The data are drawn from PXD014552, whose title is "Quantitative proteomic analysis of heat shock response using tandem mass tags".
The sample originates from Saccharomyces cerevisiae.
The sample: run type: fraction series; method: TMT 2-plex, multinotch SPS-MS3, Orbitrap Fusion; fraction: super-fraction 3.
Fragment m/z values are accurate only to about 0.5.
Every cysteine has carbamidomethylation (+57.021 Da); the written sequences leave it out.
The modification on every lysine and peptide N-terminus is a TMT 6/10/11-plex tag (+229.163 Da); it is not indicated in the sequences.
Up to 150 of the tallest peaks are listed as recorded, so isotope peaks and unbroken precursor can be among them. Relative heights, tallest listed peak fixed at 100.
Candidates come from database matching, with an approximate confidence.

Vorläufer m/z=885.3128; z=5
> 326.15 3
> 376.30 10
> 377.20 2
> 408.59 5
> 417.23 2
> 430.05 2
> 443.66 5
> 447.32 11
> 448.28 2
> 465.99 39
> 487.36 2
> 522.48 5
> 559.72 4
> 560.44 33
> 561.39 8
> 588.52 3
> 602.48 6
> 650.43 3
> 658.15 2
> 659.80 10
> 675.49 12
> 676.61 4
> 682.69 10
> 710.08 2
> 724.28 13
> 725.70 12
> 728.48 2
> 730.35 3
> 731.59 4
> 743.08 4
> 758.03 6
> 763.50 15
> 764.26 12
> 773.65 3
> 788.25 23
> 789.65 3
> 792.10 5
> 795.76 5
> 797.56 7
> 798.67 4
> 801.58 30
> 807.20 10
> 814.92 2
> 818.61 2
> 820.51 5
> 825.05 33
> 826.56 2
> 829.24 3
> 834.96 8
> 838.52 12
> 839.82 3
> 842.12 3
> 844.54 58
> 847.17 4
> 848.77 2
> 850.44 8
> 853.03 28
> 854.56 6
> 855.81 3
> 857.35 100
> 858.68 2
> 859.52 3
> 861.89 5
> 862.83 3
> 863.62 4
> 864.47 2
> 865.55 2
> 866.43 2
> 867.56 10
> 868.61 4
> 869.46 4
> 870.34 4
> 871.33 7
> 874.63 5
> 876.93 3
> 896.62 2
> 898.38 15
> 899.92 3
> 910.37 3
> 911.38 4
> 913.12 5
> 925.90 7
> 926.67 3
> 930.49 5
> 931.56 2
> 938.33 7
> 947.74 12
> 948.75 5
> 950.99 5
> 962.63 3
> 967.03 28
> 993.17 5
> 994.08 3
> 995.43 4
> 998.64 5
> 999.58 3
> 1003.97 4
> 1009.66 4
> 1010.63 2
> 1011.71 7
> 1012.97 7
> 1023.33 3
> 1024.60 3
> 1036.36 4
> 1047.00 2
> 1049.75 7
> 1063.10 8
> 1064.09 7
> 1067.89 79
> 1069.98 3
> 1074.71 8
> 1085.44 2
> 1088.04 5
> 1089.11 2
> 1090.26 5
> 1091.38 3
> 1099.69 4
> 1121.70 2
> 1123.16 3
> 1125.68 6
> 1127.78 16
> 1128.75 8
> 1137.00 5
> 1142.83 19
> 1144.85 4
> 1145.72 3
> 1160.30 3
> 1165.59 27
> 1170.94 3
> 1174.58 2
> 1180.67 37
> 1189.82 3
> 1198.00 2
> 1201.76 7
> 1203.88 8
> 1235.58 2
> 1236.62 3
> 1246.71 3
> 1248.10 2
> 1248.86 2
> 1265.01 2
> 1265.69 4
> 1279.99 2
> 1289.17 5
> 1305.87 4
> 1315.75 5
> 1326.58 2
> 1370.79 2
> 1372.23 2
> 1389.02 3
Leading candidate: KVEDICNEQIKENLQVFYKEIPLDLAK [confident]
Elemental formula: C187[13C]20H338N41[15N]5O56S
Calculated monoisotopic mass: 4421.5258 Da
Precursor mass error: +0.4 ppm
Protein's organism: Saccharomyces cerevisiae
Observed mass: 4421.528 Da
Residues whose order the peaks leave open: K1-D4, I5-N7, Q9-I10, K11-N13, F17-K19, I21-L23
Fragment ions:
- 1067.89: y14++
- 844.54: b10++
- 465.99: b4++
- 560.44: y3
- 801.58: b14+++
- 1127.78: y8
- 763.50: b13+++
- 898.38: y11++
- 724.28: b8++
- 675.49: y4
- 947.74: y12++
- 447.32: y2
- 867.56: y6-H2O
- 659.80: b7++
- 376.30: y1
- 561.39: y3 iso1
- 1128.75: y8 iso1
- 797.56: b3-H2O
- 998.64: y7
- 676.61: y4 iso1
- 798.67: b3-H2O iso1
- 999.58: y7 iso1
- 448.28: y2 iso1
- 377.20: y1 iso1